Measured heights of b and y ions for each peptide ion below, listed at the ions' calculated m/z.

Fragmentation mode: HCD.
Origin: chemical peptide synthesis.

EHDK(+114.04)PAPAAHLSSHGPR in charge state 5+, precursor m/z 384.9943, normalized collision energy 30
1) 136.589,0.01 y2++
2) 175.119,0.08 y1+
3) 233.630,0.13 y4++
4) 267.109,0.21 b2+
5) 272.172,0.09 y2+
6) 277.146,0.06 y5++
7) 297.144,0.02 b7+++
8) 297.491,0.08 y8+++
9) 320.662,0.12 y6++
10) 321.170,0.05 y9+++
11) 329.193,0.46 y3+
12) 344.849,0.05 y10+++
13) 377.204,1.00 y7++
14) 382.136,0.17 b3+
15) 400.879,0.03 y12+++
16) 433.230,0.04 y13+++
17) 445.733,0.41 y8++
18) 466.252,0.11 y4+
19) 481.252,0.26 y9++
20) 516.770,0.39 y10++
21) 553.284,0.18 y5+
22) 565.297,0.61 y11++
23) 600.815,0.09 y12++
24) 624.274,0.04 b4+
25) 640.316,0.65 y6+
26) 641.320,0.19 b11++
27) 649.342,0.02 y13++
28) 753.400,0.46 y7+
29) 890.459,0.11 y8+
30) 961.496,0.05 y9+
31) 1032.533,0.03 y10+

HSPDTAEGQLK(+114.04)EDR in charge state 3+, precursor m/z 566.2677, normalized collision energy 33
1) 175.119,0.25 y1+
2) 219.093,0.02 b4++
3) 225.098,0.65 b2+
4) 290.146,0.31 y2+
5) 305.135,0.08 b6++
6) 331.167,0.06 y4++
7) 369.656,0.11 b7++
8) 387.709,0.17 y5++
9) 398.167,0.07 b8++
10) 419.188,0.49 y3+
11) 437.178,0.13 b4+
12) 451.738,0.03 y6++
13) 480.249,0.10 y7++
14) 538.226,0.29 b5+
15) 580.289,0.03 y9++
16) 609.263,0.53 b6+
17) 630.813,0.04 y10++
18) 661.326,1.00 y4+
19) 736.852,0.20 y12++
20) 738.305,0.30 b7+
21) 774.410,0.84 y5+
22) 780.368,0.05 y13++
23) 795.327,0.19 b8+
24) 902.469,0.21 y6+
25) 923.385,0.30 b9+
26) 959.490,0.63 y7+
27) 1036.469,0.08 b10+
28) 1088.533,0.22 y8+
29) 1159.570,0.07 y9+
30) 1260.618,0.04 y10+
31) 1375.645,0.04 y11+

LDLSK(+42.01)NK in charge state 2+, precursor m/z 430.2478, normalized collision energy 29
1) 147.113,0.03 y1+
2) 229.118,0.46 b2+
3) 261.156,0.28 y2+
4) 316.192,0.05 y5++
5) 342.202,0.01 b3+
6) 431.261,0.24 y3+
7) 518.293,0.76 y4+
8) 631.377,1.00 y5+
9) 746.404,0.96 y6+

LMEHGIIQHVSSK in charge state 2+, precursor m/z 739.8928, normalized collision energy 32
1) 147.113,0.25 y1+
2) 234.145,0.31 y2+
3) 245.132,0.19 b2+
4) 321.177,0.88 y3+
5) 420.245,0.28 y4+
6) 511.233,0.17 b4+
7) 530.274,0.38 b9++
8) 553.309,0.85 y10++
9) 557.304,0.36 y5+
10) 568.255,0.39 b5+
11) 617.831,0.19 y11++
12) 623.324,0.22 b11++
13) 681.339,0.32 b6+
14) 683.351,0.32 y12++
15) 685.363,0.28 y6+
16) 794.423,0.19 b7+
17) 798.447,0.46 y7+
18) 911.531,0.11 y8+
19) 922.482,0.46 b8+
20) 968.552,1.00 y9+
21) 1059.540,0.20 b9+
22) 1105.611,0.27 y10+
23) 1158.609,0.15 b10+
24) 1234.654,0.18 y11+

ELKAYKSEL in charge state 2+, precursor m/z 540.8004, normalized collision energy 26
1) 132.102,0.15 y1+
2) 243.134,0.39 b2+
3) 261.145,0.06 y2+
4) 348.177,0.10 y3+
5) 371.229,0.06 b3+
6) 410.732,0.07 b7++
7) 419.737,1.00 y7++
8) 442.266,0.19 b4+
9) 475.253,0.66 b8++
10) 476.271,0.96 y4+
11) 605.329,0.11 b5+
12) 639.335,0.47 y5+
13) 710.372,0.88 y6+
14) 733.424,0.11 b6+
15) 820.456,0.10 b7+
16) 838.467,0.55 y7+
17) 949.499,0.08 b8+
18) 951.551,0.01 y8+

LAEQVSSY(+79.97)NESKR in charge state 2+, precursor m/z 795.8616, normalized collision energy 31
1) 175.119,0.08 y1+
2) 185.128,0.15 b2+
3) 303.214,0.02 y2+
4) 314.171,0.11 b3+
5) 390.246,0.06 y3+
6) 442.230,0.17 b4+
7) 482.200,0.02 y7++
8) 519.289,0.03 y4+
9) 525.716,0.05 y8++
10) 541.298,0.08 b5+
11) 575.250,0.04 y9++
12) 628.330,0.02 b6+
13) 633.331,0.05 y5+
14) 639.280,0.06 y10++
15) 703.801,0.14 y11++
16) 739.320,0.14 y12++
17) 876.361,0.08 y6+
18) 963.393,0.19 y7+
19) 1050.425,1.00 y8+
20) 1149.494,0.34 y9+
21) 1201.477,0.01 b10+
22) 1277.552,0.02 y10+
23) 1406.595,0.02 y11+

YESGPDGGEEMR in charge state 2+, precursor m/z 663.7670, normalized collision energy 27
1) 175.119,0.04 y1+
2) 293.113,0.64 b2+
3) 306.159,0.08 y2+
4) 380.145,0.16 b3+
5) 435.202,0.05 y3+
6) 437.167,0.05 b4+
7) 445.687,0.45 y8++
8) 474.198,0.15 y9++
9) 517.714,0.48 y10++
10) 564.245,0.04 y4+
11) 582.235,0.07 y11++
12) 621.266,0.11 y5+
13) 649.246,0.03 b6+
14) 678.288,0.27 y6+
15) 793.315,0.08 y7+
16) 890.367,0.39 y8+
17) 947.389,0.36 y9+
18) 1034.421,1.00 y10+
19) 1163.463,0.06 y11+

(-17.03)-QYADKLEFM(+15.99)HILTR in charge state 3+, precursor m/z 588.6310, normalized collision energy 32
1) 175.119,0.21 y1+
2) 275.103,0.10 b2+
3) 276.167,0.19 y2+
4) 320.200,0.44 y5++
5) 346.140,0.09 b3+
6) 389.251,1.00 y3+
7) 393.718,0.10 y6++
8) 461.167,0.06 b4+
9) 467.252,0.18 y7++
10) 502.335,0.88 y4+
11) 531.774,0.17 y8++
12) 631.779,0.09 b10++
13) 639.394,0.67 y5+
14) 652.363,0.18 y10++
15) 702.346,0.12 b6+
16) 709.877,0.10 y11++
17) 745.395,0.13 y12++
18) 786.429,0.07 y6+
19) 831.388,0.26 b7+
20) 933.497,0.07 y7+
21) 978.457,0.13 b8+
22) 1125.492,0.06 b9+

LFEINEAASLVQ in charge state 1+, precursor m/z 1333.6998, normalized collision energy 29
1) 147.076,0.09 y1+
2) 246.145,0.20 y2+
3) 261.160,0.30 b2+
4) 359.229,0.04 y3+
5) 390.202,1.00 b3+
6) 446.261,0.09 y4+
7) 503.286,0.28 b4+
8) 517.298,0.05 y5+
9) 588.335,0.07 y6+
10) 617.329,0.25 b5+
11) 717.378,0.04 y7+
12) 746.372,0.59 b6+
13) 817.409,0.64 b7+
14) 888.446,0.58 b8+
15) 975.478,0.58 b9+
16) 1088.562,0.22 b10+
17) 1187.631,0.18 b11+

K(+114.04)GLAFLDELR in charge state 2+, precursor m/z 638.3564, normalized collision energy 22
1) 175.119,0.15 y1+
2) 288.203,0.30 y2+
3) 300.167,0.30 b2+
4) 413.251,0.86 b3+
5) 417.246,0.26 y3+
6) 484.288,0.65 b4+
7) 532.273,0.29 y4+
8) 631.356,0.51 b5+
9) 645.357,0.54 y5+
10) 744.440,0.23 b6+
11) 792.425,0.89 y6+
12) 859.467,0.29 b7+
13) 863.462,1.00 y7+
14) 976.546,0.49 y8+
15) 988.510,0.25 b8+
16) 1033.568,0.26 y9+
17) 1101.594,0.13 b9+

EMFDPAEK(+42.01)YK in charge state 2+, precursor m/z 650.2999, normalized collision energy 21
1) 147.113,0.05 y1+
2) 261.090,0.24 b2+
3) 310.176,0.06 y2+
4) 389.211,0.38 y6++
5) 408.159,0.05 b3+
6) 446.724,0.10 y7++
7) 480.282,0.09 y3+
8) 520.258,0.17 y8++
9) 523.186,0.11 b4+
10) 585.779,0.04 y9++
11) 609.324,0.09 y4+
12) 680.361,0.06 y5+
13) 777.414,1.00 y6+
14) 820.318,0.01 b7+
15) 892.441,0.35 y7+
16) 990.424,0.02 b8+
17) 1039.510,0.34 y8+
18) 1153.487,0.02 b9+

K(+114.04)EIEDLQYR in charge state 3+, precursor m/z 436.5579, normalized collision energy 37
1) 175.119,1.00 y1+
2) 338.182,0.48 y2+
3) 372.188,0.36 b2+
4) 466.241,0.69 y3+
5) 485.272,0.25 b3+
6) 579.325,0.38 y4+
7) 694.352,0.35 y5+
8) 729.341,0.07 b5+
9) 823.394,0.17 y6+

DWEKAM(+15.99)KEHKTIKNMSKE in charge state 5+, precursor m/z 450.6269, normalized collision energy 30
1) 148.060,1.00 y1+
2) 247.618,0.07 y4++
3) 276.155,0.28 y2+
4) 302.114,0.49 b2+
5) 304.639,0.12 y5++
6) 360.202,0.16 y9+++
7) 363.187,0.49 y3+
8) 368.687,0.05 y6++
9) 405.889,0.53 y10+++
10) 425.229,0.26 y7++
11) 475.752,0.42 y8++
12) 491.601,0.14 y12+++
13) 494.228,0.42 y4+
14) 539.800,0.23 y9++
15) 540.613,0.14 y13+++
16) 564.292,0.74 y14+++
17) 606.990,0.28 y15+++
18) 650.005,0.12 y16+++
19) 736.366,0.14 y6+
20) 950.498,0.07 y8+